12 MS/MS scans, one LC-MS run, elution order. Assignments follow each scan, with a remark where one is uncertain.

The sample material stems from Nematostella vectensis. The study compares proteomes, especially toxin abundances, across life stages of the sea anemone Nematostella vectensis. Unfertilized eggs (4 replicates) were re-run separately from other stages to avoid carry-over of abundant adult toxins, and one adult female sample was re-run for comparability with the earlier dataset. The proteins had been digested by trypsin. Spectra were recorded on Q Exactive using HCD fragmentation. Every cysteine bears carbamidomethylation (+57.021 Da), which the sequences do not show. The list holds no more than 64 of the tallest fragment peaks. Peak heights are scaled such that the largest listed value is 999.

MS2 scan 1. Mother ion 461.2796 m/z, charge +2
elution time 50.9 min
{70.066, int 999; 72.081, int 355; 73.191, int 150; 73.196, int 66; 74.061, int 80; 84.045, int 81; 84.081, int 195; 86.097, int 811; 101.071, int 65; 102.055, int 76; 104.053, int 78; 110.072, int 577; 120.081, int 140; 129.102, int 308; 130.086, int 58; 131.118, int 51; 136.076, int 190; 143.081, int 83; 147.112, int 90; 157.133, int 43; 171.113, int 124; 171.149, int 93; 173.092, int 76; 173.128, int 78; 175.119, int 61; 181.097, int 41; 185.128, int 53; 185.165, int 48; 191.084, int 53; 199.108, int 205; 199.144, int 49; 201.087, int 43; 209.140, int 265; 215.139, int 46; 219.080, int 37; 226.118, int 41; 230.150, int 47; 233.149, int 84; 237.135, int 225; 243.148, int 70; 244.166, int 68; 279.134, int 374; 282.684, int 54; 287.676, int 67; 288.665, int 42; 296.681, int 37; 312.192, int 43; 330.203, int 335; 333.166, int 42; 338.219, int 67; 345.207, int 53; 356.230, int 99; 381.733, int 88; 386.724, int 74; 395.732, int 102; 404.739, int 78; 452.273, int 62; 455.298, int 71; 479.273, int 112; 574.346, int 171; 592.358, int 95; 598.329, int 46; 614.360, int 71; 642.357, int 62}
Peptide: HVNKIPTI (high)
Mass error: +0.3 ppm; Matched intensity: 64%
Peak labels: P immonium at 70.066; L/I immonium at 86.097; H immonium at 110.072; V immonium at 72.081; y3 at 330.203; a2 at 209.140; b2 at 237.135; internal-PT at 199.108; K-NH3 immonium at 84.081; b5-H2O at 574.346; internal-PT-CO at 171.113; b4 at 479.273; b7^2 at 395.732; internal-NKI at 356.230; b5 at 592.358; y2 at 233.149; T immonium at 74.061; b7-H2O^2 at 386.724; internal-VNKI at 455.298; internal-NK at 243.148; b5-H2O^2 at 287.676; precursor-H2O^2 at 452.273; b6^2 at 345.207; y2-H2O at 215.139; y3-H2O at 312.192; b3-H2O at 333.166; internal-PT-H2O at 181.097; b5^2 at 296.681

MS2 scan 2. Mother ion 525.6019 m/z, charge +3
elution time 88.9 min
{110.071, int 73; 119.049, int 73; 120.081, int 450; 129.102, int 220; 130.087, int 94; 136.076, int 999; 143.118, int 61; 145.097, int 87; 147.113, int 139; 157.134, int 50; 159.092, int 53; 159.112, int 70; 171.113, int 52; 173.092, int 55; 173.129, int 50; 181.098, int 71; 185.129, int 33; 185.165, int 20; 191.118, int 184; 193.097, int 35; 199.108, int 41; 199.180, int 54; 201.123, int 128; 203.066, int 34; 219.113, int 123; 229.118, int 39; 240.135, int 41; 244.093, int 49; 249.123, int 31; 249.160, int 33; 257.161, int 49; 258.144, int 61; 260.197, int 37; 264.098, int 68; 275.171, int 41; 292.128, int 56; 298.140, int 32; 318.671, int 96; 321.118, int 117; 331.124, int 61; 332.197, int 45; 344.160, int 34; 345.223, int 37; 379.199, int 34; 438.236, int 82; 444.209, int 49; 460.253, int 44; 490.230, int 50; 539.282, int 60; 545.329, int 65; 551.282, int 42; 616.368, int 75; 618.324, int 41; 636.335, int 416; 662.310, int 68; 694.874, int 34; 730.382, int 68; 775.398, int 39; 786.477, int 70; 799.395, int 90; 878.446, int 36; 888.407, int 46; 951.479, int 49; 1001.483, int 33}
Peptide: AFISDQLYPTYQK picked at isotope +1 (very high)
Matched intensity: 69%
Peak labels: Y immonium at 136.076; F immonium at 120.081; y5 at 636.335; y1-H2O at 129.102; a2 at 191.118; y1 at 147.113; internal-IS at 201.123; b2 at 219.113; y5^2 at 318.671; y1-NH3 at 130.087; y6 at 799.395; y3 at 438.236; internal-PT-H2O at 181.098; b6 at 662.310; internal-SDQ at 331.124; y2-NH3 at 258.144; y4 at 539.282; internal-YQ at 292.128; internal-PT-CO at 171.113; internal-PTYQ at 490.230; internal-IS-CO at 173.129; internal-DQ at 244.093; y2-H2O at 257.161; internal-ISDQ at 444.209; b3 at 332.197; y5-H2O at 618.324; y2 at 275.171; internal-PT at 199.108; b7 at 775.398; internal-SD at 203.066

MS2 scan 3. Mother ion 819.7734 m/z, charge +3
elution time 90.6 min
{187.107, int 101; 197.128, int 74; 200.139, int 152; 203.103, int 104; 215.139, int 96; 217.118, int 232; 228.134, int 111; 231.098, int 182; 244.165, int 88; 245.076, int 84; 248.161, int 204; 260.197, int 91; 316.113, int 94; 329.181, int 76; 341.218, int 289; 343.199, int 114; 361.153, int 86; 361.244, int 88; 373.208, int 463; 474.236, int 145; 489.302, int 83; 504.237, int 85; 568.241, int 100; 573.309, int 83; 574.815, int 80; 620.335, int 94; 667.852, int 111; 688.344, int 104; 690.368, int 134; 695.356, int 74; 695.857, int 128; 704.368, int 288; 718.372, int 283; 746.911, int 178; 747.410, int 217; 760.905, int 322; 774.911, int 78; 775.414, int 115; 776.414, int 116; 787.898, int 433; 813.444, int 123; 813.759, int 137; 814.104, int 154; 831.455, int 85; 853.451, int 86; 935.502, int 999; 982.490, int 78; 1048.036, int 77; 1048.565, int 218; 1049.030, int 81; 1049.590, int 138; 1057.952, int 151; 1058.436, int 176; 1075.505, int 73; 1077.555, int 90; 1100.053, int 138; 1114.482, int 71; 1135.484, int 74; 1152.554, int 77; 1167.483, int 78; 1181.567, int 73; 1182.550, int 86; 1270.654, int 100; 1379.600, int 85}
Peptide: KKELDEAIQNTHLPAFMGALTK picked at isotope +2 (high)
Matched intensity: 30%
Peak labels: y9 at 935.502; b13^2 at 760.905; b12^2 at 704.368; y2 at 248.161; y20^2 at 1100.053; b12-NH3^2 at 695.857; internal-GALT at 343.199; b11 at 1270.654; y6 at 620.335; internal-DEA at 316.113; y3 at 361.244; y5 at 489.302; b19^2 at 1048.036; b12-H2O^2 at 695.356

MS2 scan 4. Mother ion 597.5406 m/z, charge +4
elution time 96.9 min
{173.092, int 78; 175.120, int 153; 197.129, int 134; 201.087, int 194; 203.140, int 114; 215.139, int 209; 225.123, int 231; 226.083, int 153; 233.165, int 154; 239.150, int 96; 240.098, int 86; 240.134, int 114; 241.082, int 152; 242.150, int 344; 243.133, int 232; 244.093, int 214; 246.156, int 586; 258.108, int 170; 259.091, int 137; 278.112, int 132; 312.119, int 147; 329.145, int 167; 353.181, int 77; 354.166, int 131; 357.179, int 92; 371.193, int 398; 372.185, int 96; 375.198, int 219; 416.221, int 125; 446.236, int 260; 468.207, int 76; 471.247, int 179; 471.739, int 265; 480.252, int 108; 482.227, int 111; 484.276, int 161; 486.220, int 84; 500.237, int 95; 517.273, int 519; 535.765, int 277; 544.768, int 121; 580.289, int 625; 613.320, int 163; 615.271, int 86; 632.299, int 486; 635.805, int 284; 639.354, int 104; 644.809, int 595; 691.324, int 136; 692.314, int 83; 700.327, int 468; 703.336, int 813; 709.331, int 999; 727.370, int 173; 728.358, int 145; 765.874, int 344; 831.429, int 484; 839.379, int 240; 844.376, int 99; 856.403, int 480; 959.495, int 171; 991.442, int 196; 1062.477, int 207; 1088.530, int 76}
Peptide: LQELENELEEAEQKADAAEAR picked at isotope +1 (very high)
Matched intensity: 86%
Peak labels: y13^2 at 709.331; y7 at 703.336; y11^2 at 580.289; y12^2 at 644.809; y2 at 246.156; y5 at 517.273; y6 at 632.299; y8 at 831.429; b7 at 856.403; y13-H2O^2 at 700.327; b3 at 371.193; b2 at 242.150; y14^2 at 765.874; y12-H2O^2 at 635.805; y10-H2O^2 at 535.765; y9-NH3^2 at 471.739; y4 at 446.236; b7-NH3 at 839.379; internal-EL at 243.133; b2-NH3 at 225.123; y3 at 375.198; internal-EN at 244.093; internal-EL-CO at 215.139; b19-NH3^2 at 1062.477; internal-EA at 201.087; y9-H2O^2 at 471.247; y9 at 959.495; internal-QE at 258.108; internal-AEQ at 329.145; b5 at 613.320; b4 at 484.276; internal-EN-H2O at 226.083; y1 at 175.120; internal-EE-H2O at 241.082; internal-EE at 259.091; b3-NH3 at 354.166; y8^2 at 416.221; y10^2 at 544.768; y9^2 at 480.252; internal-QELE at 500.237; internal-LEN at 357.179; y6-NH3 at 615.271; internal-QE-H2O at 240.098; internal-ELEN at 486.220; internal-EA-CO at 173.092; b3-H2O at 353.181; y10 at 1088.530

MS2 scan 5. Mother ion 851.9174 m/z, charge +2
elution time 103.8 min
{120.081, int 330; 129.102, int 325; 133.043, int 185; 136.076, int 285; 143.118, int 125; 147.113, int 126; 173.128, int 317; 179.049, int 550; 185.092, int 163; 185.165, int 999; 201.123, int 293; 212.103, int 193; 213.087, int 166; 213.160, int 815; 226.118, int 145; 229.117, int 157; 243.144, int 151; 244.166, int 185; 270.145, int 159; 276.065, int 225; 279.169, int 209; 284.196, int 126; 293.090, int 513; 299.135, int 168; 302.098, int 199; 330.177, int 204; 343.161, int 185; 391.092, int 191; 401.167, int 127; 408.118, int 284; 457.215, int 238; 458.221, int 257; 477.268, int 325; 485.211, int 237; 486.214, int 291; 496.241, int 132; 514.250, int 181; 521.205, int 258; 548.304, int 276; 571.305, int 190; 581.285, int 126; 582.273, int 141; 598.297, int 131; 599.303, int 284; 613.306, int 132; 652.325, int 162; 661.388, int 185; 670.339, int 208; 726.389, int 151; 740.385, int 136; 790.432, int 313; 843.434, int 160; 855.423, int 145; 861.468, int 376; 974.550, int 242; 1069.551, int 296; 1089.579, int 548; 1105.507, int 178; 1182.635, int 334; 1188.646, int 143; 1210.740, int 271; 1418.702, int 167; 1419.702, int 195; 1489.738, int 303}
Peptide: NKSPGEITELILDNC (very high)
Mass error: -2.4 ppm; Matched intensity: 23%
Peak labels: y1 at 179.049; y2 at 293.090; b11 at 1182.635; b10 at 1069.551; y3 at 408.118; y4 at 521.205; y2-NH3 at 276.065; b3 at 330.177; y3-NH3 at 391.092; internal-LDN at 343.161; C(cam) immonium at 133.043; b7 at 726.389; b2 at 243.144; b2-NH3 at 226.118

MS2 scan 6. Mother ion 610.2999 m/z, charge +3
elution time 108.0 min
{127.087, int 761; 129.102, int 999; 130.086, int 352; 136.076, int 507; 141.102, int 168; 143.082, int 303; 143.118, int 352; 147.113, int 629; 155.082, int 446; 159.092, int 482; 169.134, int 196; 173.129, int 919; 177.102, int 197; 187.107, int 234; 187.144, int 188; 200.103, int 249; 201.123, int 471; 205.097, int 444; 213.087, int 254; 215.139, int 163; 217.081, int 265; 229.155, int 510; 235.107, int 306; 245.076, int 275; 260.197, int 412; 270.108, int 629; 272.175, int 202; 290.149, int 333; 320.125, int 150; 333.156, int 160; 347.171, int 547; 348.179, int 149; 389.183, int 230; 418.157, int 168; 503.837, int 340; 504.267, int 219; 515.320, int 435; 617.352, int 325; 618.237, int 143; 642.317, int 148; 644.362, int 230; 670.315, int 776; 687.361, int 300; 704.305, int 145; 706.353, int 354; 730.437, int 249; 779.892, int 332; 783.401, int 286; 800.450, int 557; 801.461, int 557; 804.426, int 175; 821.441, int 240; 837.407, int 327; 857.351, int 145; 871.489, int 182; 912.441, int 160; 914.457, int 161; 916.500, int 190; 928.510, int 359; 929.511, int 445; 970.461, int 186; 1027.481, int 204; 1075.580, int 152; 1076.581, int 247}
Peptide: GPDFGFEEKDFEAVLK picked at isotope +1 (high)
Matched intensity: 27%
Peak labels: y1-H2O at 129.102; a2 at 127.087; b3 at 270.108; y1 at 147.113; b2 at 155.082; y2 at 260.197; y12^2 at 706.353; y1-NH3 at 130.086; y13^2 at 779.892; y14^2 at 837.407; y7 at 821.441; internal-DFG at 320.125

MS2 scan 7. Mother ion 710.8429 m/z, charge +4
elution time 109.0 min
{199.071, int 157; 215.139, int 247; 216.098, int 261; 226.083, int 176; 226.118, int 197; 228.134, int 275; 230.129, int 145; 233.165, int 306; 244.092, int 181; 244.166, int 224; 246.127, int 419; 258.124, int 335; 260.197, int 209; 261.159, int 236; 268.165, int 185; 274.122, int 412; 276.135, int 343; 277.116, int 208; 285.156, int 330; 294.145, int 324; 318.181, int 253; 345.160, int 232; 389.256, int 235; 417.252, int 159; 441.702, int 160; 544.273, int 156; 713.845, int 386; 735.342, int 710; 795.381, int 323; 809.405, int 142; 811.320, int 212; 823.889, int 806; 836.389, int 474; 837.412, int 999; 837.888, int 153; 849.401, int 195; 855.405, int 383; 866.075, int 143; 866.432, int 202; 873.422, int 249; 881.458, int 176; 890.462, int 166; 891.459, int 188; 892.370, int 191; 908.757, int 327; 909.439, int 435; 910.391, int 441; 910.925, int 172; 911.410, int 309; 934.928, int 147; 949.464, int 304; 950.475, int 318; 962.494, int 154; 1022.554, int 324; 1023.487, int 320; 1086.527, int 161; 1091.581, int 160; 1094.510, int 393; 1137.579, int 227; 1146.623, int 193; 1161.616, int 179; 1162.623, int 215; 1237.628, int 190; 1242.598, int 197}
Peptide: NEDLDHSVLAVGYGTMDGKPYWMIK picked at isotope +1 (high)
Matched intensity: 28%
Peak labels: y14^2 at 823.889; b8 at 910.391; b10 at 1094.510; y12^2 at 713.845; y8 at 1022.554; y13^2 at 795.381; b9 at 1023.487; internal-AVG at 228.134; a2 at 216.098; y15^2 at 873.422; y9 at 1137.579; b7 at 811.320; y2 at 260.197; b8-H2O at 892.370; b2 at 244.092; b2-H2O at 226.083

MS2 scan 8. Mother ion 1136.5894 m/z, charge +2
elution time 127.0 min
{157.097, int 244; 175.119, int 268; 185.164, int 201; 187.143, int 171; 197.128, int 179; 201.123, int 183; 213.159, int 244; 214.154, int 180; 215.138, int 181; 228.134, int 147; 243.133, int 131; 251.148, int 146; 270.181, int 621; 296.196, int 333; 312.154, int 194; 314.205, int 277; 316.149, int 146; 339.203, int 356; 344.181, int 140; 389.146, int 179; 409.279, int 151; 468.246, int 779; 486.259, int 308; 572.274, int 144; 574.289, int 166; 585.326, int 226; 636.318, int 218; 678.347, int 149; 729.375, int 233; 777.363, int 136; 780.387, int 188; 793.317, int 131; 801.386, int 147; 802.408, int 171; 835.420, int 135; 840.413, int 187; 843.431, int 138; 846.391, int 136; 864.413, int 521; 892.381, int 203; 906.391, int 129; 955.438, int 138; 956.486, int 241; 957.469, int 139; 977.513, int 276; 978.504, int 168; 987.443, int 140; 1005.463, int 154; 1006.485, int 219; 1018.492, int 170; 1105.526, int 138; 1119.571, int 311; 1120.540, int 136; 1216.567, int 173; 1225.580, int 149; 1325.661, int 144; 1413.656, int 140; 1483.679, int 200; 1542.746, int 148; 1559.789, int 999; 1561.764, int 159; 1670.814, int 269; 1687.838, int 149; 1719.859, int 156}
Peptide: [Carbamyl]-IISEVQPTEIYNLGAMSHVK (low)
Peak labels: y14 at 1559.789; b4-H2O at 468.246; b2 at 270.181; b3-H2O at 339.203; y10 at 1119.571; b4 at 486.259; y15-NH3 at 1670.814; b1 at 157.097; y9 at 956.486; y7 at 729.375; b5 at 585.326; y14^2 at 780.387; y15 at 1687.838; y14-NH3 at 1542.746; internal-SEV at 316.149; internal-TEI at 344.181; y15-H2O^2 at 835.420

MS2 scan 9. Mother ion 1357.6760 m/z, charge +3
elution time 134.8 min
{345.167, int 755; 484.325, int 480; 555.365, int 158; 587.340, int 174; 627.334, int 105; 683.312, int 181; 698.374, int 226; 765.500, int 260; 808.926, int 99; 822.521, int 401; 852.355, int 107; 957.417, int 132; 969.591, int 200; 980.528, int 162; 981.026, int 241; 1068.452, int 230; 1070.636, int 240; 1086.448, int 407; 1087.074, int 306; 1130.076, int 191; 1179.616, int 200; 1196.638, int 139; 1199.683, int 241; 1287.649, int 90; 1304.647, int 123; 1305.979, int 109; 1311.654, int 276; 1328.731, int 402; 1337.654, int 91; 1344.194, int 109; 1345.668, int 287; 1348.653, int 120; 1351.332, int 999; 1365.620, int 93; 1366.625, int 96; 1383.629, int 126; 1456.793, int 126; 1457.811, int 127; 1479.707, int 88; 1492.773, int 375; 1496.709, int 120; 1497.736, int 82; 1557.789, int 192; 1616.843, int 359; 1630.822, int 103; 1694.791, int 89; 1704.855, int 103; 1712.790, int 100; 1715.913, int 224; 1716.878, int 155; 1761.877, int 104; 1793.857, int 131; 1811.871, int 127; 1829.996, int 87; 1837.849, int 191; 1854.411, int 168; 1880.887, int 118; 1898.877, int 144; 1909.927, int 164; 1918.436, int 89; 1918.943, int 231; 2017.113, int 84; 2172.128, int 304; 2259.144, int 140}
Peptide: HPQGENFFEPTVLTDVSPDMLVCKEETFGPLAPLVR picked at isotope +1 (very high)
Matched intensity: 78%
Peak labels: precursor-H2O^3 at 1351.332; b3-H2O at 345.167; y4 at 484.325; b9 at 1086.448; y12 at 1328.731; y8 at 822.521; y27^2 at 1492.773; y14 at 1616.843; y19 at 2172.128; y35^3 at 1311.654; y7 at 765.500; y17^2 13C at 981.026; y11 at 1199.683; y10 at 1070.636; y34^2 13C at 1918.943; b9-H2O at 1068.452; y15 at 1715.913; y21^2 at 1179.616; y9 at 969.591; y20^2 at 1130.076; b12-H2O^2 at 683.312; y33^2 at 1854.411; y34-NH3^2 at 1909.927; y17^2 at 980.528; y5 at 555.365; b17 at 1898.877; y20 at 2259.144; b8 at 957.417; b32^2 at 1793.857; b16 at 1811.871; y13 at 1456.793; b12 at 1383.629; b13 at 1496.709; b17-H2O at 1880.887; y24^2 at 1344.194; internal-PTVLTD at 627.334; y29^2 at 1630.822; b15 at 1712.790; y14^2 at 808.926; b12-NH3 at 1366.625; b12-H2O at 1365.620; y23^2 at 1287.649; b15-H2O at 1694.791; y34^2 at 1918.436; b13-NH3 at 1479.707

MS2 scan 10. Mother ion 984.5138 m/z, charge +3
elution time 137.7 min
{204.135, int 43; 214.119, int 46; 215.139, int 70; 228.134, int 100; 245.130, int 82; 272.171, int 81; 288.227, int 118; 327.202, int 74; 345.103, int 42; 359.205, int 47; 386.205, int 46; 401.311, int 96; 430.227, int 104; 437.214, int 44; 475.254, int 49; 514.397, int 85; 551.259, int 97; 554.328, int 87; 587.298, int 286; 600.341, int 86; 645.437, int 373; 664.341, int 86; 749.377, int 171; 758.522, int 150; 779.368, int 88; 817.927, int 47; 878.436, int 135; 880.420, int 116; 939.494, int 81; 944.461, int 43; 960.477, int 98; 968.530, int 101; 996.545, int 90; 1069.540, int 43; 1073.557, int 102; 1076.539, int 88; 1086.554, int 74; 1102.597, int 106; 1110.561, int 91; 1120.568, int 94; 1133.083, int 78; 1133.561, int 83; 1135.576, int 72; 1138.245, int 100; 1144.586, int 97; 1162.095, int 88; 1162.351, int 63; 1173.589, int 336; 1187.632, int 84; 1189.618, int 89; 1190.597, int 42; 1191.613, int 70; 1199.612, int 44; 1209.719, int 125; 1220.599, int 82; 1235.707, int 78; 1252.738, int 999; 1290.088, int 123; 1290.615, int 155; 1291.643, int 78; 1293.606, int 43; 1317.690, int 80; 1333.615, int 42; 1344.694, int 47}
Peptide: IASN[Deamidated]IALKEGWLAEHMLIMALTNPEGK (low); IASNIALKEGWLAEHMLIMALTNPEGK picked at isotope +1 (very low)
Deamidation and a 13C precursor both add about 1 Da.
Peak labels (top candidate): y4 at 430.227; y10 at 1073.557; y9 at 960.477; b18^2 at 996.545; y12 at 1317.690; b15^2 at 817.927; y2 at 204.135

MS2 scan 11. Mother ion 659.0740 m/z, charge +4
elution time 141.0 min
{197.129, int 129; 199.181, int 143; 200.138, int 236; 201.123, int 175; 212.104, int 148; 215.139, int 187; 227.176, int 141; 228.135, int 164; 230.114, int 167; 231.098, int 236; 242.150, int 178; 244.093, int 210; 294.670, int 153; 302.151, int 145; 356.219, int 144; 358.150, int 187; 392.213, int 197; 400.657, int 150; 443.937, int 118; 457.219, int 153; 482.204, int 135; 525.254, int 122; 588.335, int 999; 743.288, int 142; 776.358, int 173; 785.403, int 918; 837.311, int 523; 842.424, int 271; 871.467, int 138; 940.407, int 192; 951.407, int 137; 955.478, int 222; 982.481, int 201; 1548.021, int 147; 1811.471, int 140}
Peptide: CDMTLTDLLGELQRDPWPVSTGK picked at isotope +1 (low)
Peak labels: y6 at 588.335; y14^2 at 785.403; b7 at 837.311; y4 at 392.213; y6^2 at 294.670; y8 at 871.467

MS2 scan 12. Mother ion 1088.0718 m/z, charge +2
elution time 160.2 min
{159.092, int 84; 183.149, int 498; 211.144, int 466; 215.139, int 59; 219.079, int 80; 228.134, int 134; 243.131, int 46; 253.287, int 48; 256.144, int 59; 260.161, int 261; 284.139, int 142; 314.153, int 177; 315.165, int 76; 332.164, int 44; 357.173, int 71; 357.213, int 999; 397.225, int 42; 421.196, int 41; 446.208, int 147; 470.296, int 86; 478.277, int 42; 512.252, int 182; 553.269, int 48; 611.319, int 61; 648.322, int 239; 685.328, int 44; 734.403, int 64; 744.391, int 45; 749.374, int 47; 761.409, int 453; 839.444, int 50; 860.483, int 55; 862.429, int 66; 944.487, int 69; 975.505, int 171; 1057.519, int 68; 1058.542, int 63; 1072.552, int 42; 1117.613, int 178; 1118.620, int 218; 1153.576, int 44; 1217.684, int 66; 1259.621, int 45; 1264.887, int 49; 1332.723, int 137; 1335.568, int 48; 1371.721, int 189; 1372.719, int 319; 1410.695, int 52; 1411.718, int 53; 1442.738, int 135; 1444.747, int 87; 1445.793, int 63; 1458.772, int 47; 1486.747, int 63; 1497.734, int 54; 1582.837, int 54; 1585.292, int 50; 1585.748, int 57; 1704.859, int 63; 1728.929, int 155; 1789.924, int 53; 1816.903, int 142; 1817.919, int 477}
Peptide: MSLNPWLDVPWHNLLPLQ picked at isotope +2 (high)
Matched intensity: 50%
Peak labels: y3 at 357.213; b15 13C at 1817.919; internal-PWHNLL at 761.409; y2 at 260.161; internal-PWHNL at 648.322; y9 13C at 1118.620; internal-PWLD at 512.252; y9 at 1117.613; b3-H2O at 314.153; b4 at 446.208; b15 at 1816.903; y4 at 470.296; W immonium at 159.092; b2 at 219.079; internal-SLN at 315.165; internal-PWLDV at 611.319; y2-NH3 at 243.131; b3 at 332.164; b10 at 1153.576; internal-HNLL at 478.277; internal-PWL at 397.225; internal-PWH at 421.196